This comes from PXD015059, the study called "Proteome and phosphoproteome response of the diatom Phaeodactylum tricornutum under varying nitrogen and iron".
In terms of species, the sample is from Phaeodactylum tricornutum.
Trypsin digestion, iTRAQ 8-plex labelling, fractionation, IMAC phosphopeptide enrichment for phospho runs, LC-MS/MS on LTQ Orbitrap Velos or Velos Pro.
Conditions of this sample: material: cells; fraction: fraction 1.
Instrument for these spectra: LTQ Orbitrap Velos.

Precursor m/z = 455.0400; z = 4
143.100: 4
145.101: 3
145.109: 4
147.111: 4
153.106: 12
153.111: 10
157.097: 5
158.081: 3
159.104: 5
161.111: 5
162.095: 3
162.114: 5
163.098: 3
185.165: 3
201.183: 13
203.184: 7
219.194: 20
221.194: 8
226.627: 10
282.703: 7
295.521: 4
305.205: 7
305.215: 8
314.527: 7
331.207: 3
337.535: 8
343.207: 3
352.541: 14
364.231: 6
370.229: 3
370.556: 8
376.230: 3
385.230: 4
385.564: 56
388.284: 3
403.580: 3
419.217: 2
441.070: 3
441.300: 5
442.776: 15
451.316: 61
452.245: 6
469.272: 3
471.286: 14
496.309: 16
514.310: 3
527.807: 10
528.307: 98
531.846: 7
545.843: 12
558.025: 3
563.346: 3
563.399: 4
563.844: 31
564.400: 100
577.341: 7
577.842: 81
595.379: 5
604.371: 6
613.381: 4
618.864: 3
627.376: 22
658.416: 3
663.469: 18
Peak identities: 451.316: y1 +K[iTRAQ8plex], 564.400: y2 +L, 282.703: y2(2+), 663.469: y3 +V, 452.245: b1 +[iTRAQ8plex]-M[Oxidation], 442.776: b2(2+) +K[iTRAQ8plex], 471.286: b3(2+) +G, 528.307: b4(2+) +N, 577.842: b5(2+) +V, 627.376: b6(2+) +V, 618.864: b6-NH3(2+), 604.371: K[iTRAQ8plex]GN internal, 305.215: intact tag
Likeliest peptide: [iTRAQ8plex]-M[Oxidation]K[iTRAQ8plex]GNVVLK[iTRAQ8plex]
ID confidence: confident, 99%
Mods: an iTRAQ 8-plex tag on the N-terminus, oxidation on M1, an iTRAQ 8-plex tag on K2 and an iTRAQ 8-plex tag on K8
Intensity explained: 54%
Cleavages seen: 7 of 7
Stretches of unproven order: none